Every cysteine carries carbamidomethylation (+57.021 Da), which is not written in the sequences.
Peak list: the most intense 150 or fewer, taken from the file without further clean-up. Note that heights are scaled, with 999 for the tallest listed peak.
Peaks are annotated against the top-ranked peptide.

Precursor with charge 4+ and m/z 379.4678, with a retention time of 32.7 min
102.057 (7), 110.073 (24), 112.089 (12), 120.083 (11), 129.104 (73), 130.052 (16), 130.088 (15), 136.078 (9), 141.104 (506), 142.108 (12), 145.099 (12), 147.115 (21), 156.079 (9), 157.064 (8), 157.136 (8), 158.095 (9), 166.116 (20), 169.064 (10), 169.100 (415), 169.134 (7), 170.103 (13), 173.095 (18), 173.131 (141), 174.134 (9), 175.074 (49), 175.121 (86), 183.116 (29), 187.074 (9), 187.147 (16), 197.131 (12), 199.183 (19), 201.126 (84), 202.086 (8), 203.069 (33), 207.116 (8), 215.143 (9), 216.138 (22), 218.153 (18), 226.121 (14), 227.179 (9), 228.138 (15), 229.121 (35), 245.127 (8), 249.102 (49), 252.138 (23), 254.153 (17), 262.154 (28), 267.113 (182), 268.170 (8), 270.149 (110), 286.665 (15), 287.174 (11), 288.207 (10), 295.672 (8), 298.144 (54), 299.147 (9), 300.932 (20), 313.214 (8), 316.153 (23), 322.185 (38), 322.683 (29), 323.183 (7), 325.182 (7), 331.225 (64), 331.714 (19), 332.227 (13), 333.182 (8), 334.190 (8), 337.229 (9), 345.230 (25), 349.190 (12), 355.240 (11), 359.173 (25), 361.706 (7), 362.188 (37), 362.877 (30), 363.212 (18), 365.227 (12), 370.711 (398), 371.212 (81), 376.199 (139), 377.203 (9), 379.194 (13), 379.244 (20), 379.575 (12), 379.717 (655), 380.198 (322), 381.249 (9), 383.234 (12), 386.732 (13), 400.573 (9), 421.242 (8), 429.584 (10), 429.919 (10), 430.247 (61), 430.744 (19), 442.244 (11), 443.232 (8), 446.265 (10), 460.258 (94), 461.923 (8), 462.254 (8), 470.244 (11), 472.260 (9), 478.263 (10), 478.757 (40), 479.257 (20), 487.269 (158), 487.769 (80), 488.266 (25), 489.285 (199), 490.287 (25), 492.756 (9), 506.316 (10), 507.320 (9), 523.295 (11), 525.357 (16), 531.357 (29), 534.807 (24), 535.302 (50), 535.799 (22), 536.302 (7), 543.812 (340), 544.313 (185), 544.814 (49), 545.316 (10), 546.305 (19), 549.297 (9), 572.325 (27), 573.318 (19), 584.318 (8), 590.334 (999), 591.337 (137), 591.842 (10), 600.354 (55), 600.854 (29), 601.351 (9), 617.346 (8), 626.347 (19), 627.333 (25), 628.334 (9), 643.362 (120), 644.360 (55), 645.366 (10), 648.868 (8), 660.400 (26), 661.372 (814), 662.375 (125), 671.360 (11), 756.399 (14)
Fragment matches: y1+ at 175.121; y2+ at 331.225; y2++ at 166.116; y6++ at 386.732; y7++ at 430.247; y8++ at 487.269; y8+++ at 325.182; y9++ at 543.812; y9+++ at 362.877; y10++ at 600.354; y10+++ at 400.573; y11+++ at 429.584; b2+ at 229.121; b3+ at 316.153; b10++ at 535.302; y1-NH3+ at 158.095; y2-H2O+ at 313.214; y5-H2O+ at 626.347; y5-NH3+ at 627.333; y7-H2O++ at 421.242; y8-H2O++ at 478.263; y8-NH3++ at 478.757; y9-H2O++ at 534.807; b3-H2O+ at 298.144; a2+ at 201.126; R-NH3 immonium at 112.089; b3-H2O+ 13C at 299.147; y2+ 13C at 332.227; y9+++ 13C at 363.212; y11+++ 13C at 429.919; y8-NH3++ 13C at 479.257; y8++ 13C at 487.769; b10++ 13C at 535.799; b10++ 13C2 at 536.302; y9++ 13C at 544.313; y9++ 13C2 at 544.814; y9++ 13C3 at 545.316; y10++ 13C at 600.854; y10++ 13C2 at 601.351; y5-NH3+ 13C at 628.334
Call: IDSILNSKPTDRR (confidence 99%)
Molecular formula: C63H111N21O22; Theoretical neutral mass: 1513.8213 Da; Precursor error: +13.7 ppm; Backbone bonds with an ion: 9 of 12; Precursor neutral mass: 1513.842 Da; Residues the ladder does not order: I1-D2, K8-T10

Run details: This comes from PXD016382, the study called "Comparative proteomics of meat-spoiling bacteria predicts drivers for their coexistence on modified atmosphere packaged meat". Sample conditions: material: bacterial cells; medium: meat simulation medium; time: exponential growth phase. Digestion: trypsin. Instrument: Q Exactive HF-X; fragmentation: HCD.